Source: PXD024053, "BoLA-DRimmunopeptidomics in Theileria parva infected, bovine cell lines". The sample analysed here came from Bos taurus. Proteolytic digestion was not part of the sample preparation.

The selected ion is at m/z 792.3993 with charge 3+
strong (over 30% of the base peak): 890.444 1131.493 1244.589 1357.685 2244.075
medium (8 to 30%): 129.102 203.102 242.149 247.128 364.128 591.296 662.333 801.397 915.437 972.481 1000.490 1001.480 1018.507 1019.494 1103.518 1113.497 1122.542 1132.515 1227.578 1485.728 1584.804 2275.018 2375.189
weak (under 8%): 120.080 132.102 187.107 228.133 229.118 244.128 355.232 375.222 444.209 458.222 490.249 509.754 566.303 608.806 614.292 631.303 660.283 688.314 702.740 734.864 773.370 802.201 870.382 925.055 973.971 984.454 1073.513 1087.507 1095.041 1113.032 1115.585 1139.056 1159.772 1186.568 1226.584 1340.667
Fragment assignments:
132.102 → y1
187.107 → b2
228.133 → int IN
229.118 → y2-H2O
242.149 → int IQ
244.128 → int DK
247.128 → y2
355.232 → int IIQ
375.222 → y3
444.209 → int EINS
458.222 → b8^2
490.249 → y4
509.754 → y9^2
566.303 → y10^2
591.296 → y5
614.292 → b11-NH3^2
662.333 → y6
688.314 → b6
734.864 → b13-NH3^2
773.370 → y7-H2O
801.397 → b7
890.444 → y8
915.437 → b8
984.454 → b9-H2O
1000.490 → y9-H2O
1001.480 → y9-NH3
1018.507 → y9
1095.041 → y19^2
1113.497 → b10-H2O
1122.542 → b20^2
1226.584 → b11-H2O
1227.578 → b11-NH3
1244.589 → b11
1340.667 → b12-NH3
1357.685 → b12
1485.728 → b13
1584.804 → b14
2244.075 → b20
Shortlist:
1) VSEDKEINSEIIQVEATDKDL	almost certain, 99%
Elemental formula: C100H167N25O41
Calculated mass: 2374.1751 Da
Mass error: +0.4 ppm
Explained intensity: 68%
Bond coverage: 14 of 20
Taxon: Bos taurus
Order not shown by the fragments: V1-S2, E3-E6, S9-I11